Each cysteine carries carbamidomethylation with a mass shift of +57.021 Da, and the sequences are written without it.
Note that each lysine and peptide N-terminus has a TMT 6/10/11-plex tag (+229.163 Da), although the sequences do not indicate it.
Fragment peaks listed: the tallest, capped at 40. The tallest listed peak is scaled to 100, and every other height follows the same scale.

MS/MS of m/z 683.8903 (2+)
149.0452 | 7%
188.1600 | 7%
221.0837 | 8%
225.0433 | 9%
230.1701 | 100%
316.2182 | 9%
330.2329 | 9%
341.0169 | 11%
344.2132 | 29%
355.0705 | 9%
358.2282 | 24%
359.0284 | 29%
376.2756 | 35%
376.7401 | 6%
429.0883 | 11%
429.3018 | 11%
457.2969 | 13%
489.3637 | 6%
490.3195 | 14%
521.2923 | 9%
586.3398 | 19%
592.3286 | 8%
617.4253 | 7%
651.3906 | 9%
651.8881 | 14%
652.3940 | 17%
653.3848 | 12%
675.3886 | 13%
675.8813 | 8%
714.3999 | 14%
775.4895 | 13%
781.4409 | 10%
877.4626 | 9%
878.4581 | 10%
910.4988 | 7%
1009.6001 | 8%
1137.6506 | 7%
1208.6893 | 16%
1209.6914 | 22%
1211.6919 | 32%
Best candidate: NLEQYNK [99%]
Chemical formula: C55[13C]8H101N13[15N]2O18
Calculated monoisotopic mass: 1365.7658 Da
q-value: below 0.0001
Order taken from the database: none
Matched peaks: tag ion = 230.1701, a_1 = 316.2182, b_1 = 344.2132, y_1 = 376.2756, a_2 = 429.3018, b_2 = 457.2969, y_2 = 490.3195, b_3 = 586.3398, y_3 = 653.3848, b_4 = 714.3999, y_4 = 781.4409, b_5 = 877.4626, b_5 M+1 = 878.4581

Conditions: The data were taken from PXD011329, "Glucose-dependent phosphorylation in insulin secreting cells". In terms of species, the sample is from Rattus norvegicus. The sample: strain: INS-1E; material: cell lysate; medium: Krebs-Ringer bicarbonate HEPES buffer; multiplexed conditions: high glucose 16.7 mM and low glucose 2.5 mM at 5, 30 and 60 min. The peptides come from proteins digested with trypsin. MS used: LTQ Orbitrap Elite.